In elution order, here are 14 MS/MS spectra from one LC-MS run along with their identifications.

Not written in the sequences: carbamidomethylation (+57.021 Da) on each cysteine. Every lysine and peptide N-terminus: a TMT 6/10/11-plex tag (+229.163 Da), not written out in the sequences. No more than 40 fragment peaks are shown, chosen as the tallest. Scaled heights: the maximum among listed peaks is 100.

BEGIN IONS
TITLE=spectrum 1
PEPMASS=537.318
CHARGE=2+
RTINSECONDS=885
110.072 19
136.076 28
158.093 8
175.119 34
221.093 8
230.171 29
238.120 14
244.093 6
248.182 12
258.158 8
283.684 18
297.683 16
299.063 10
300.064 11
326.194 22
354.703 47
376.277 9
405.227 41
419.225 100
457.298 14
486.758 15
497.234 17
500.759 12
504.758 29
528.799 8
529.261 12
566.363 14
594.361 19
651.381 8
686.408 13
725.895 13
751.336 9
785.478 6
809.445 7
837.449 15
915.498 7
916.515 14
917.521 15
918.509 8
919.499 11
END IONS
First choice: TLQNVNR (0.90)
Backbone bonds with an ion: 3 of 6 | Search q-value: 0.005
Peak identities: 158.09 (y1-NH3); 175.12 (y1); 230.17 (cleaved tag); 528.80 (prec-NH3^2+); 686.41 (b4); 785.48 (b5)

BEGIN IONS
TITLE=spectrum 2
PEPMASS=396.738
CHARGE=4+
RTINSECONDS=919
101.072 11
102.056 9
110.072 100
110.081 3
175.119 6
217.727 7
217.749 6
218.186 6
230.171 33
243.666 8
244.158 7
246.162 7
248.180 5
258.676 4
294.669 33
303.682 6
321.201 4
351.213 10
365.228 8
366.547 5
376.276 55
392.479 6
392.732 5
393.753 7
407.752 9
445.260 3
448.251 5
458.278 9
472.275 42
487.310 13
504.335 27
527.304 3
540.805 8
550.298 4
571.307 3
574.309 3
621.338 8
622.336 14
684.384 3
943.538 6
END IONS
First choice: RSDLIEHQK (0.99)
Backbone bonds with an ion: 6 of 8 | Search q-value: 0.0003
Peak identities: 101.07 (imm Q); 102.06 (imm E); 110.07 (imm H); 230.17 (cleaved tag); 244.16 (y2-NH3^2+); 294.67 (b3^2+); 321.20 (y3^2+); 351.21 (b4^2+); 376.28 (y1); 392.48 (prec-NH3^4+); 392.73 (prec-NH3^4+ isotope); 407.75 (b5^2+); 472.28 (b6^2+); 487.31 (y2-NH3); 504.34 (y2); 540.81 (b7^2+); 571.31 (b3-NH3); 684.38 (b4-NH3); 943.54 (b6)

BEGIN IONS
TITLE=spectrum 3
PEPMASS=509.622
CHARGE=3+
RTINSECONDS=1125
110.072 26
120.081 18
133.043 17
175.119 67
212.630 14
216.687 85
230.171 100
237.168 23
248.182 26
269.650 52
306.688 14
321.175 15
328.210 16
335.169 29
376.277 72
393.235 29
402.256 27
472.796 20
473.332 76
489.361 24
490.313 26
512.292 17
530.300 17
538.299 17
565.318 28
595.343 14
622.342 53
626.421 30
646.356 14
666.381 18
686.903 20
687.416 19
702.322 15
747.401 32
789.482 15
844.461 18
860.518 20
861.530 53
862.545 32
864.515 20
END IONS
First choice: RPEAPTAALSER (0.99)
Backbone bonds with an ion: 6 of 11 | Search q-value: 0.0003
Peak identities: 175.12 (y1); 230.17 (cleaved tag); 306.69 (b3^2+); 512.29 (b8^2+); 595.34 (b3-NH3); 646.36 (y6); 666.38 (b4-NH3); 747.40 (y7); 844.46 (y8)

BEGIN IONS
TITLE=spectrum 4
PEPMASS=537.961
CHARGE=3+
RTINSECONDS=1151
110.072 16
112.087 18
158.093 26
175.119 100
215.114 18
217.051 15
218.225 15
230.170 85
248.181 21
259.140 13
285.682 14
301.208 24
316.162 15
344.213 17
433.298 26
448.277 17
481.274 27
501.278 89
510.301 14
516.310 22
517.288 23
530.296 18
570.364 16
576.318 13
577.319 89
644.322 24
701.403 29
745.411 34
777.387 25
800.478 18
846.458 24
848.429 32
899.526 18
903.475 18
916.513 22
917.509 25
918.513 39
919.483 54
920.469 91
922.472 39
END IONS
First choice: QGGGDPGLMHGK (0.90)
Backbone bonds with an ion: 4 of 11 | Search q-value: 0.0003
Peak identities: 110.07 (imm H); 230.17 (cleaved tag); 285.68 (y3^2+); 433.30 (y2); 570.36 (y3); 644.32 (b5); 701.40 (y4)

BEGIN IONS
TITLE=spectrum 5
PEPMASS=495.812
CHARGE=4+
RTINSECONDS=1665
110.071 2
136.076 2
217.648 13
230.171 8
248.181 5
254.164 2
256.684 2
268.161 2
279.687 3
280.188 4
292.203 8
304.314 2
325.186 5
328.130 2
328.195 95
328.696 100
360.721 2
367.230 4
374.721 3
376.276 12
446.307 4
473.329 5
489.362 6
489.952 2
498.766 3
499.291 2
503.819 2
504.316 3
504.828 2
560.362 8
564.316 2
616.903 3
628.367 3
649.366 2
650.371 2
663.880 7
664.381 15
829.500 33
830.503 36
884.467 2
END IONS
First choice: HPANVILDTGKK (0.90)
Backbone bonds with an ion: 8 of 11 | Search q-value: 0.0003
Peak identities: 110.07 (imm H); 230.17 (cleaved tag); 268.16 (b3^2+); 325.19 (b4^2+); 367.23 (b1); 374.72 (b5^2+); 376.28 (y1); 446.31 (y4^2+); 503.82 (y5^2+); 560.36 (y6^2+); 616.90 (y7^2+); 649.37 (b4)

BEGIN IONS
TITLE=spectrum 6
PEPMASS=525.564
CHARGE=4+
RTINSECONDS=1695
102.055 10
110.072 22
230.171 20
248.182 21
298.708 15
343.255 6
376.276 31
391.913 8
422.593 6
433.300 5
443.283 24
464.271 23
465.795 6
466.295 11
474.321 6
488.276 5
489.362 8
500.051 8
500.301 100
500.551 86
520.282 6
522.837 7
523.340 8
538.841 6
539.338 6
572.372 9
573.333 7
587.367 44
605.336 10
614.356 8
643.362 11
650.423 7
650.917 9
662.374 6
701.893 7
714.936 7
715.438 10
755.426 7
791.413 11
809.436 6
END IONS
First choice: APASSPSVPEDVKK (0.90)
Backbone bonds with an ion: 5 of 13 | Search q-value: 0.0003
Peak identities: 102.06 (imm E); 230.17 (cleaved tag); 376.28 (y1); 391.91 (y6^3+); 474.32 (y4^2+); 538.84 (y5^2+); 539.34 (y5^2+ isotope); 587.37 (y6^2+); 643.36 (b5); 809.44 (b7-H2O)

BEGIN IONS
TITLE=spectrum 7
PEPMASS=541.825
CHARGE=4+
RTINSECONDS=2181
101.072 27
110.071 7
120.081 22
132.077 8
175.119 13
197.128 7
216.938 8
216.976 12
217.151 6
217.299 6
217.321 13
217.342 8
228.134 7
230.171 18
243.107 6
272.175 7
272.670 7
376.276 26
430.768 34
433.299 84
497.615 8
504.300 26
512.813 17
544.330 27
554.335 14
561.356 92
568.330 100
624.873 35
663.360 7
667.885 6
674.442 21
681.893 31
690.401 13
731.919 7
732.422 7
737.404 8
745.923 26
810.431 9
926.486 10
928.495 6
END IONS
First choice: KGTDFQLNQLQGK (0.99)
Backbone bonds with an ion: 9 of 12 | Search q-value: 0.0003
Peak identities: 101.07 (imm Q); 120.08 (imm F); 217.15 (y2^2+); 228.13 (internal-LN); 230.17 (cleaved tag); 243.11 (internal-NQ); 272.67 (y3-NH3^2+); 376.28 (y1); 430.77 (b4^2+); 433.30 (y2); 504.30 (b5^2+); 544.33 (y3-NH3); 561.36 (y3); 568.33 (b6^2+); 624.87 (b7^2+); 674.44 (y4); 681.89 (b8^2+); 737.40 (b9-NH3^2+); 745.92 (b9^2+)

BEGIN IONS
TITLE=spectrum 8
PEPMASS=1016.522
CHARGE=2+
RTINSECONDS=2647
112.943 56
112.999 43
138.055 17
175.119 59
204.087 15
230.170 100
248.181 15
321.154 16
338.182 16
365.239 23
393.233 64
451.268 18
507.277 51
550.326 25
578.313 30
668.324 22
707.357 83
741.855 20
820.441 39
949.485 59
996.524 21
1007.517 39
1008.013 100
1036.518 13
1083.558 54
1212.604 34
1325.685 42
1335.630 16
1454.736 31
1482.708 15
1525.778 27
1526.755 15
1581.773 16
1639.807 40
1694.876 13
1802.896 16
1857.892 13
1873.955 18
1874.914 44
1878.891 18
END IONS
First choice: YNAELESGNQFVLYR (0.99)
Backbone bonds with an ion: 12 of 14 | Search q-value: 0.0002
Peak identities: 175.12 (y1); 230.17 (cleaved tag); 321.15 (y2-NH3); 338.18 (y2); 365.24 (a1); 393.23 (b1); 451.27 (y3); 507.28 (b2); 578.31 (b3); 707.36 (b4); 820.44 (b5); 949.49 (b6); 996.52 (y8); 1007.52 (prec-H2O^2+); 1008.01 (prec-NH3^2+); 1036.52 (b7); 1083.56 (y9); 1212.60 (y10); 1325.69 (y11); 1335.63 (b10); 1454.74 (y12); 1482.71 (b11); 1525.78 (y13); 1581.77 (b12); 1639.81 (y14); 1694.88 (b13)

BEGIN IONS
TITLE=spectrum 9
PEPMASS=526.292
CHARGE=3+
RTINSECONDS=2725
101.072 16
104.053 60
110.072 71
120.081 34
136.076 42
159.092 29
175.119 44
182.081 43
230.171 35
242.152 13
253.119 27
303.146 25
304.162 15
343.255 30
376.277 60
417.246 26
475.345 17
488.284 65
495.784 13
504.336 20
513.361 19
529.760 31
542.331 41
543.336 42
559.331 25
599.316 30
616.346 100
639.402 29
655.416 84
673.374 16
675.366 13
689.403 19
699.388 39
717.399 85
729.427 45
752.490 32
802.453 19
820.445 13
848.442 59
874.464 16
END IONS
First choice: ITDGTMLQAIER (0.99)
Backbone bonds with an ion: 9 of 11 | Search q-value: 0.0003
Peak identities: 101.07 (imm Q); 104.05 (imm M); 175.12 (y1); 230.17 (cleaved tag); 242.15 (internal-LQ); 304.16 (y2); 343.26 (b1); 417.25 (y3); 488.28 (y4); 559.33 (b3); 599.32 (y5-NH3); 616.35 (b4); 689.40 (a5); 699.39 (b5-H2O); 717.40 (b5); 729.43 (y6); 820.45 (a6); 848.44 (b6)

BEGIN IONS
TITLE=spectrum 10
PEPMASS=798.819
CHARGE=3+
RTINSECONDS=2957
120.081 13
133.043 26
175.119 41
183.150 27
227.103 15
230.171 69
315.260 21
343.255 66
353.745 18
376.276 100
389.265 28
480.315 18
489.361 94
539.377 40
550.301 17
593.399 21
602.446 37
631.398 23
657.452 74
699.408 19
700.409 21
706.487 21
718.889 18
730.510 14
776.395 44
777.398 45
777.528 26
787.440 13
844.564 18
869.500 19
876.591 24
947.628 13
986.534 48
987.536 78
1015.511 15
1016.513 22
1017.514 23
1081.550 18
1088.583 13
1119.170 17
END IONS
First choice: ITMEVYDLVSKPAIK (0.90)
Backbone bonds with an ion: 5 of 14 | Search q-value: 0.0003
Peak identities: 230.17 (cleaved tag); 315.26 (a1); 343.26 (b1); 376.28 (y1); 489.36 (y2); 657.45 (y4); 869.50 (b11^2+); 1081.55 (b7)

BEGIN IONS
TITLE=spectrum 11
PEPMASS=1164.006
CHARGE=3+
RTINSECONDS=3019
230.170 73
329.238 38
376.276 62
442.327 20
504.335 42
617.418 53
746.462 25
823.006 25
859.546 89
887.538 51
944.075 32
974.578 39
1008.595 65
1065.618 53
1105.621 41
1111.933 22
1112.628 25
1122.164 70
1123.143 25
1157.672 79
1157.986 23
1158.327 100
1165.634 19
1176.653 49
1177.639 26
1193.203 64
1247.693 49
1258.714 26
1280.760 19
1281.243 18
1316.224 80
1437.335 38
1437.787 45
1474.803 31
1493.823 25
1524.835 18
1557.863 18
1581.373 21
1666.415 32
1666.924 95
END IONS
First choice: VLTEEEKKELENLAAMDLELQK (0.99)
Backbone bonds with an ion: 17 of 21 | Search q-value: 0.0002
Peak identities: 230.17 (cleaved tag); 329.24 (b1); 376.28 (y1); 442.33 (b2); 504.34 (y2); 617.42 (y3); 746.46 (y4); 823.01 (b8^2+); 859.55 (y5); 887.54 (b9^2+); 944.08 (b10^2+); 974.58 (y6); 1008.60 (b11^2+); 1065.62 (b12^2+); 1105.62 (y7); 1122.16 (b13^2+); 1157.67 (b14^2+); 1157.99 (prec-H2O^3+); 1158.33 (prec-NH3^3+); 1176.65 (y8); 1193.20 (b15^2+); 1247.69 (y9); 1258.71 (b16^2+); 1280.76 (y16^2+); 1316.22 (b17^2+); 1474.80 (y11); 1493.82 (b20^2+); 1524.84 (y20^2+); 1557.86 (b21^2+); 1581.37 (y21^2+)

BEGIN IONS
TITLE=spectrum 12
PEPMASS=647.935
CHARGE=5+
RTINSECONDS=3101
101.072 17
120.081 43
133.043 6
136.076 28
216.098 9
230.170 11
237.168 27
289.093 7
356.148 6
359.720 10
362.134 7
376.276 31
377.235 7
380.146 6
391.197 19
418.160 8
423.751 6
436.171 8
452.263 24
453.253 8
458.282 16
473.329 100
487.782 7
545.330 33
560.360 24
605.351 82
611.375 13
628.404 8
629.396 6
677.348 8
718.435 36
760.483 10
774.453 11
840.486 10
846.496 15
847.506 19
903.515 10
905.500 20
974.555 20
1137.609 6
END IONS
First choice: DLFLQGAYDTISQNFGTCQSLSSPK (0.99)
Backbone bonds with an ion: 12 of 24 | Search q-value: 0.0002
Peak identities: 101.07 (imm Q); 120.08 (imm F); 133.04 (imm C(cam)); 136.08 (imm Y); 216.10 (internal-SQ); 230.17 (cleaved tag); 237.17 (y2^2+); 362.13 (internal-YDT-H2O); 376.28 (y1); 380.15 (internal-YDT); 458.28 (b2); 473.33 (y2); 560.36 (y3); 605.35 (b3); 718.44 (b4); 760.48 (y5); 846.50 (b5); 847.51 (y6); 903.52 (b6); 974.56 (b7); 1137.61 (b8)

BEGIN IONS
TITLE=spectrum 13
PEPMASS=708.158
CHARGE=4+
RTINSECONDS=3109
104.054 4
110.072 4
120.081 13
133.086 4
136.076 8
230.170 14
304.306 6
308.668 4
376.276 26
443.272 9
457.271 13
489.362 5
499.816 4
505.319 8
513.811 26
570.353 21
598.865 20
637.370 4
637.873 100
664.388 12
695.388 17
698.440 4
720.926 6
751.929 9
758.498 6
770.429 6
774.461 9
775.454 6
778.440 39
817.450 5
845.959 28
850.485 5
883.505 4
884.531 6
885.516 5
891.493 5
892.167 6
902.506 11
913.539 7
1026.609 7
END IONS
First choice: DRDLAILLGMLDPAEKDEK (0.99)
Backbone bonds with an ion: 10 of 18 | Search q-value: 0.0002
Peak identities: 104.05 (imm M); 230.17 (cleaved tag); 308.67 (b3^2+); 376.28 (y1); 457.27 (b6^2+); 505.32 (y2); 513.81 (b7^2+); 570.35 (b8^2+); 598.87 (b9^2+); 637.87 (y7^2+); 664.39 (b10^2+); 695.39 (y8^2+); 720.93 (b11^2+); 751.93 (y9^2+); 770.43 (internal-PAEKD); 778.44 (b12^2+); 817.45 (y10^2+); 845.96 (y11^2+); 902.51 (y12^2+); 913.54 (b6); 1026.61 (b7)

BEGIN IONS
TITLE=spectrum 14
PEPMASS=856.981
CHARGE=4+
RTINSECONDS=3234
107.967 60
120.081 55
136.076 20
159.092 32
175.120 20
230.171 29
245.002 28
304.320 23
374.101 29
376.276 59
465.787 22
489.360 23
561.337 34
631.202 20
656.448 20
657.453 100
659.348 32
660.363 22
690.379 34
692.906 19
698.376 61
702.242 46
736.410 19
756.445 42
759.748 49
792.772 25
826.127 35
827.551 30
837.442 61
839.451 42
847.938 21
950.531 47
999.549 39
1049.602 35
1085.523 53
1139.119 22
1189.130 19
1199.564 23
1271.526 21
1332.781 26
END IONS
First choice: VKEDEDDKTVMDLAVVLFETATLR (0.90)
Backbone bonds with an ion: 9 of 23 | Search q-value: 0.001
Peak identities: 120.08 (imm F); 175.12 (y1); 230.17 (cleaved tag); 465.79 (b4^2+); 561.34 (y5); 690.38 (y6); 698.38 (b12^3+); 759.75 (b14^3+); 792.77 (b15^3+); 837.44 (y7); 950.53 (y8); 1049.60 (y9); 1139.12 (b14^2+); 1332.78 (y12)

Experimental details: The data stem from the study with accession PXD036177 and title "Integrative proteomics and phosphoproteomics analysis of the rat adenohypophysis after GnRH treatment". Taxonomy: Rattus norvegicus. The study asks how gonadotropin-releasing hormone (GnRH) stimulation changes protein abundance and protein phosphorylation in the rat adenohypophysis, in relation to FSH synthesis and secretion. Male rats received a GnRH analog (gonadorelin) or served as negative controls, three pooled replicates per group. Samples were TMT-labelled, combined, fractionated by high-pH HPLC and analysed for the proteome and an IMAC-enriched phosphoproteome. Conditions of this sample: material: adenohypophysis; multiplexed conditions: negative control and GnRH (gonadorelin) treated. The peptides come from proteins digested with trypsin. The fragmentation method was HCD, and the measurements were made on Q Exactive HF.